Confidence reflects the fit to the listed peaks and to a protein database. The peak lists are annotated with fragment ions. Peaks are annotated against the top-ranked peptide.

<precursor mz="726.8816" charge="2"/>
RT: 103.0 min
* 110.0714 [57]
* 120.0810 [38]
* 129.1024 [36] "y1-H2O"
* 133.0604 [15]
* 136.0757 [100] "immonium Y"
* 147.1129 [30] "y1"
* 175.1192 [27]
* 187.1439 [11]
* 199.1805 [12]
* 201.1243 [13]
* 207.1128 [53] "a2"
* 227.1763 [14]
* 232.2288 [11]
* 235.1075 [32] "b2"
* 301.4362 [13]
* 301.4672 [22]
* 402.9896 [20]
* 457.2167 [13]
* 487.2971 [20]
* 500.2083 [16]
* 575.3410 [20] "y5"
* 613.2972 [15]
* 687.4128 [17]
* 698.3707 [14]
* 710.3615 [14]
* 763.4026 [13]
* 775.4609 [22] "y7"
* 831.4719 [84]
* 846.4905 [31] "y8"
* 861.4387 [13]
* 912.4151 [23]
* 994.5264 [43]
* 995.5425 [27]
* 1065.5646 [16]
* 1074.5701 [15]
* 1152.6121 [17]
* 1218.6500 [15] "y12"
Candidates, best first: {"YAGSEVASISEVLK": "90%"}
Theoretical neutral mass: 1451.7508 Da | Mass error: -1.5 ppm | Share of listed intensity explained: 36% | Bond coverage: 5 of 13 | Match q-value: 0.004 | Observed mass: 1451.749 Da

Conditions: Sample organism: Sus scrofa domesticus. Proteins were cut into peptides with trypsin. Spectra from Q Exactive HF, fragmentation method HCD.